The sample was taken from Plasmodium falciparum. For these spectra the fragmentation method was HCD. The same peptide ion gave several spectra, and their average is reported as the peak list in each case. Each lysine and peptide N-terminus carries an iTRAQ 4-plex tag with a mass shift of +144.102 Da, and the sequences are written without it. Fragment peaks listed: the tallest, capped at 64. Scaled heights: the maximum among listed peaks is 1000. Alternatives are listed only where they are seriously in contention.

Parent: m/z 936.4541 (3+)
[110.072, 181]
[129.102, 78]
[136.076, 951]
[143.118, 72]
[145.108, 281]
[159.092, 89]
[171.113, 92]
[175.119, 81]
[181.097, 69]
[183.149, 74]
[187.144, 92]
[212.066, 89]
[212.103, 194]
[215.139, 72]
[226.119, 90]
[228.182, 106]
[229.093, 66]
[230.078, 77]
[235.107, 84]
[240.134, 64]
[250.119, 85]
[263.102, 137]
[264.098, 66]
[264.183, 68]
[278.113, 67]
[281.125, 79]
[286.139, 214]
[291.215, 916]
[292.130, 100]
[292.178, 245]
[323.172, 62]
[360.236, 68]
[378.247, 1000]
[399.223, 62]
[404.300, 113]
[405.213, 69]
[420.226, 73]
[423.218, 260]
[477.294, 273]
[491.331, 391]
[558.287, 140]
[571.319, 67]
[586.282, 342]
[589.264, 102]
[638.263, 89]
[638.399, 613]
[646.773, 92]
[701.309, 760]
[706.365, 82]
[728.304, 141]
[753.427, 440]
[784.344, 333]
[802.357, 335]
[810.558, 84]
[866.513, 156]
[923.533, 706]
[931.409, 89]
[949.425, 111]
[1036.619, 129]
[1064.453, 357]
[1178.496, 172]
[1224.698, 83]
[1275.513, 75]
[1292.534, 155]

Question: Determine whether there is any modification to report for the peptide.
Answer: No, there is none to report.

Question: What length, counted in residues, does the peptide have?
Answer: Length: 21 residues.

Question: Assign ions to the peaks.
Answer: y1 +K (291.215) | y2 +S (378.247) | y3 +L (491.331) | y4 +F (638.399) | y5 +D (753.427) | y6 +I (866.513) | y7 +G (923.533) | y8 +I (1036.619) | y10 +ST (1224.698) | b1 +F (292.178) | b2 +M (423.218) | b3 +Y (586.282) | b4 +D (701.309) | b5 +T (802.357) | b6 +F (949.425) | b7 +D (1064.453) | b8 +N (1178.496) | b9 +N (1292.534) | y2-H2O (360.236) | b5-H2O (784.344) | b6-H2O (931.409) | b9-NH3 (1275.513) | a1 (264.183) | a3 (558.287) | IG-CO internal (143.118) | IG internal (171.113) | TI-CO internal (187.144) | TI internal (215.139) | NN internal (229.093) | DN internal (230.078) | FD-CO internal (235.107) | NY-CO internal (250.119) | FD internal (263.102) | NY internal (278.113) | GID internal (286.139) | YQ internal (292.130) | IGID internal (399.223) | Y immonium (136.076) | cleaved tag (145.108)

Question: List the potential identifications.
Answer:
1) FMYDTFDNNYQSTIGIDFLSK (confidence 99%)

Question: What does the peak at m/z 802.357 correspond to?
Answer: The identity of the m/z 802.357 peak is b5: the first 5 residues (FMYDT), charge 1+.

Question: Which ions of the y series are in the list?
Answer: y1, y2, y3, y4, y5, y6, y7, y8 and y10.

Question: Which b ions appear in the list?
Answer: b1, b2, b3, b4, b5, b6, b7, b8 and b9.